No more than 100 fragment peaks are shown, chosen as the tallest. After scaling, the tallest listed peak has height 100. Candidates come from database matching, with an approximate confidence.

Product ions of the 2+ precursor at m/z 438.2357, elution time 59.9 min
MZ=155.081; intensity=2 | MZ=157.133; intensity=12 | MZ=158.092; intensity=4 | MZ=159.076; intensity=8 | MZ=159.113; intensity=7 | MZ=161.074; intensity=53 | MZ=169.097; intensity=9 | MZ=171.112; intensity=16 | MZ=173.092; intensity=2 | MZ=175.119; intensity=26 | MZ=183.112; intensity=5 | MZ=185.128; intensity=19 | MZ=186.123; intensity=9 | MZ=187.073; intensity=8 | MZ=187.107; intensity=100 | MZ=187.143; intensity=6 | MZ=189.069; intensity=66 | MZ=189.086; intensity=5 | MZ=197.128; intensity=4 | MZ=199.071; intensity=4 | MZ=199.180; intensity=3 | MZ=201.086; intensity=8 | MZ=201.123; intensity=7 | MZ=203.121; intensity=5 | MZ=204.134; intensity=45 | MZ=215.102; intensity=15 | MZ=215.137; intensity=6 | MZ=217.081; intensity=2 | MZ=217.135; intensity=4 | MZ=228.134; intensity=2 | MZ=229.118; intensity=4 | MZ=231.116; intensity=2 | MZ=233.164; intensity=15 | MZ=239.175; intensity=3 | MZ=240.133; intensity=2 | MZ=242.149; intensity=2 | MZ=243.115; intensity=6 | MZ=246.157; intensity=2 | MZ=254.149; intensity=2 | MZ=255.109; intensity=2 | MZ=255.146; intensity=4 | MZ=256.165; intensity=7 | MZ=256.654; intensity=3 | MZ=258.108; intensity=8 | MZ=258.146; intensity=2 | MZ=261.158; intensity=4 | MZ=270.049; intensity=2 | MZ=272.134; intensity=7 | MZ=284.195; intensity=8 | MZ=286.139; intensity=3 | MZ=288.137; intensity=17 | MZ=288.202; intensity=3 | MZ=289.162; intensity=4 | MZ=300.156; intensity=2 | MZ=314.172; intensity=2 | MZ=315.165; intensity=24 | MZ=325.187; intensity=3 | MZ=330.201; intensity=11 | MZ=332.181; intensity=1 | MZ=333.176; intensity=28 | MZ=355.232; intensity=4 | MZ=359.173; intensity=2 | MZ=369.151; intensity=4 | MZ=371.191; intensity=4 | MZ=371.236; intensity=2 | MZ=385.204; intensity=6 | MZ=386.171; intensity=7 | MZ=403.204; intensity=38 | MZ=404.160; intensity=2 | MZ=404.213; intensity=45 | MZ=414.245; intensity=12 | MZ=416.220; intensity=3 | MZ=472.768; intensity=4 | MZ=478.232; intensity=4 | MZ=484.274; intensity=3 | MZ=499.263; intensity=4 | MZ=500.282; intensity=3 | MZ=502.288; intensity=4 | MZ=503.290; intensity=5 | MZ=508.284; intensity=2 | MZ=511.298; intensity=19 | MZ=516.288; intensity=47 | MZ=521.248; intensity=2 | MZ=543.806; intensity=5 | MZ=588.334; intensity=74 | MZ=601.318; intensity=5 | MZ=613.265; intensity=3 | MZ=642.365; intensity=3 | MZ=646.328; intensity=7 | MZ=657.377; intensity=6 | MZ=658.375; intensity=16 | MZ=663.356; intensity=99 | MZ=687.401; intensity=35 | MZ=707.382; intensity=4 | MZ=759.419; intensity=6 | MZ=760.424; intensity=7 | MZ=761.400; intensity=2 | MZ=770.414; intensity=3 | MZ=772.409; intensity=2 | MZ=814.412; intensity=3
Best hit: GMVALAEGK - high, 99%
Bond coverage: 6 of 8
From protein: Uncharacterized protein (SPOA0088, Q5LLD9)
Position in protein: 230-238
Taxon: Ruegeria pomeroyi
Residues whose order the peaks leave open: G1-M2, G8-K9
Matched peaks:
- y(2)-NH3, 187.107
- y(6), 588.334
- b(2), 189.069
- a(2), 161.074
- y(2), 204.134
- y(4), 404.213
- y(7), 687.401
- y(3), 333.176
- y(3)-H2O, 315.165
- int(AL), 185.128
- b(3), 288.137
- int(VA), 171.112
- int(AL-CO), 157.133
- y(2)-H2O, 186.123
- int(AE), 201.086
- int(AEG), 258.108
- int(EG), 187.073
- int(EG-CO), 159.076
- int(VAL), 284.195
- int(ALA), 256.165
- int(MV-CO), 203.121
- int(LAEG), 371.191
- int(VALA), 355.232
- int(AE-CO), 173.092
- b(4), 359.173
- int(LAE), 314.172
- int(MV), 231.116

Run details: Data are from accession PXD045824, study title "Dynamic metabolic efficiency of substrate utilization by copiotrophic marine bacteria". Organisms in this study: Alteromonas macleodii and Ruegeria pomeroyi DSS-3. Experimental condition: strain: DSS-3; material: cells; medium: acetate. The digest was prepared with trypsin. Instrument for these spectra: Orbitrap Fusion.